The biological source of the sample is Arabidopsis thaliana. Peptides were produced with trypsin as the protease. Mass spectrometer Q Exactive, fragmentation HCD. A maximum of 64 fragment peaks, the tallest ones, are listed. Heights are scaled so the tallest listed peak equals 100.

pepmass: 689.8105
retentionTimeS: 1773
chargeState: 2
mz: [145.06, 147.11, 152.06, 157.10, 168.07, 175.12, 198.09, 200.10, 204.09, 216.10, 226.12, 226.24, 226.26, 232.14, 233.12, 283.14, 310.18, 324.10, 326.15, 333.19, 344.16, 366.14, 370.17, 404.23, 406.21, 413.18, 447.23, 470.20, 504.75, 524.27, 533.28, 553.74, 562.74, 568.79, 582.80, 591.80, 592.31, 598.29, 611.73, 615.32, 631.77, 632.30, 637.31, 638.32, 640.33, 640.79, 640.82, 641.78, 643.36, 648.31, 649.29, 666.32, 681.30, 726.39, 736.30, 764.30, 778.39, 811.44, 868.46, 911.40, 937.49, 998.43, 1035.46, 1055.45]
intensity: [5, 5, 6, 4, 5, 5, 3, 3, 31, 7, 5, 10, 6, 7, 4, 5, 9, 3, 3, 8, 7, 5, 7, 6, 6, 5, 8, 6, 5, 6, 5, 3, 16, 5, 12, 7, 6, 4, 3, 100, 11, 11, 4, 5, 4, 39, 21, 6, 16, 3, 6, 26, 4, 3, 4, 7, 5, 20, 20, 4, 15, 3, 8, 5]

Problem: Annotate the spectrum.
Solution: 175.12 y1 +R, 232.14 y2 +G, 333.19 y3 +T, 404.23 y4 +A, 615.32 y6 +PN, 811.44 y8 +PV, 868.46 y9 +G, 1035.46 y10 +S[+79.9663], 145.06 b2 +SG, 216.10 b3 +A, 344.16 b4 +Q, 764.30 b8, 598.29 y6-NH3, 937.49 y10-H3PO4, 533.28 y11-H3PO4 2+, 568.79 y12-H3PO4 2+, 198.09 b3-H2O, 326.15 b4-H2O, 413.18 b5-H3PO4, 470.20 b6-H3PO4, 666.32 b8-H3PO4, 640.82 prec-H3PO4 2+, 681.30 prec-NH3 2+, 200.10 int(AQ), 283.14 int(PNA)

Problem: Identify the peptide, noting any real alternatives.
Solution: SGAQS[+79.9663]GPVPNATGR, 99%

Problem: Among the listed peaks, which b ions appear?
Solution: b2, b3, b4 and b8.